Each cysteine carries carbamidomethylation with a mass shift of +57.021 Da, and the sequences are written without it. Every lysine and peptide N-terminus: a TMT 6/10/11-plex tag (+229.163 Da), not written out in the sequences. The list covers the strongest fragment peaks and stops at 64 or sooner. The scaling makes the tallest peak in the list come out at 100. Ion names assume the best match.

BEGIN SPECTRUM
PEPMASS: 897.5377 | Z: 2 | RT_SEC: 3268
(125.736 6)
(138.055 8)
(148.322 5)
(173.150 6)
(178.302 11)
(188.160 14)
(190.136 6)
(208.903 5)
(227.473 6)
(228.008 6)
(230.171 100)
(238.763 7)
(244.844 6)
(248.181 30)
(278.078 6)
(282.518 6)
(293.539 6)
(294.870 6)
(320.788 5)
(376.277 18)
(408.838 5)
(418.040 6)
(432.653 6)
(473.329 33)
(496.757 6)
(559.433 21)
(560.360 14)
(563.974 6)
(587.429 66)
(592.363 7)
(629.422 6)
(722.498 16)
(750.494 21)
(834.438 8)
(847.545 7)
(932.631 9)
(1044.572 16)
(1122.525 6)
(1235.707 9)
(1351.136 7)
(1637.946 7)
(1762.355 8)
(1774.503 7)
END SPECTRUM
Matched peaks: 376.277 = y1 +K; 473.329 = y2 +P; 560.360 = y3 +S; 834.438 = y5 +CN; 1044.572 = y7 +PI; 587.429 = b1 +K; 750.494 = b2 +Y; 847.545 = b3 +P; 559.433 = a1; 722.498 = a2; 230.171 = tag ion
Top candidate: KYPICNSPK
Probability correct: 99%
Chemical formula: C73[13C]12H139N16[15N]3O20S
Calculated mass: 1793.0478 Da
Precursor mass error: +7.3 ppm
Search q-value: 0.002
Protein: Receptor-type tyrosine-protein phosphatase zeta (Ptprz1, B9EKR1)
Position in protein: 52-60
Species: Mus musculus
Measured neutral mass: 1793.061 Da
Order not shown by the fragments: C5-N6

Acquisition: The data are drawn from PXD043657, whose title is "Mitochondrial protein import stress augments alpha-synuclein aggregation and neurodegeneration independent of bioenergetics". The sample material stems from Mus musculus. Sample conditions: material: spinal cord, Triton X-100 insoluble fraction; extract: 0.5% Triton X-100 insoluble fraction. Digestion enzyme: trypsin. Spectra from Orbitrap Fusion Lumos.